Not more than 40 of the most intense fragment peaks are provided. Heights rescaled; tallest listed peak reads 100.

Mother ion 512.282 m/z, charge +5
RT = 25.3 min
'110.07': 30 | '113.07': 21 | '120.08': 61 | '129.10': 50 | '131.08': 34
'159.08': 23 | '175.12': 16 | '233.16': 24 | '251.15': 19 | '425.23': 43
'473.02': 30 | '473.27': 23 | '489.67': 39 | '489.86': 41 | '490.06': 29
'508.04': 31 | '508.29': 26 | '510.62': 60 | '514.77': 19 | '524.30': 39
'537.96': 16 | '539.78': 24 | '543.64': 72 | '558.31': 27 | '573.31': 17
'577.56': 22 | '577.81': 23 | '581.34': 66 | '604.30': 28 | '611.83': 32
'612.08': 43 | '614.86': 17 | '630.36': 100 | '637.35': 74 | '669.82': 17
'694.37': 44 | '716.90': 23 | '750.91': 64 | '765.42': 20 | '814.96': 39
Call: LHQENRLHPGFIKLRPWEMR
P(correct): 0.90
Next best: none
Modifications: none
Elemental formula: C116H181N37O27S
Calculated monoisotopic mass: 2556.3648 Da
Source protein: Tetratricopeptide TPR_2 repeat protein (Amuc_0025, B2UL83)
Location: 232-251
Species: Akkermansia muciniphila
Neutral mass: 2556.374 Da
Stretches of unproven order: Q3-H8, G10-F11, L14-M19
Annotated peaks: 175.12 [y1+], 558.31 [y8++], 614.86 [y9++], 716.90 [y11++], 765.42 [y12++], 510.62 [y12+++], 489.67 [y19^5], 251.15 [b2+], 514.77 [b8++], 524.30 [b13+++], 110.07 [H immonium], 120.08 [F immonium], 489.86 [y19^5 13C], 490.06 [y19^5 13C2]

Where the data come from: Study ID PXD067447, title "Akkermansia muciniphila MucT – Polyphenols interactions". The sample derives from Akkermansia muciniphila ATCC BAA-835. Sample conditions: strain: MucT (ATCC BAA-835); material: cells; medium: basal medium; treatment: vehicle control; time: 21 h. The digest was prepared with trypsin. Recorded with HCD fragmentation (instrument: Orbitrap Exploris 480).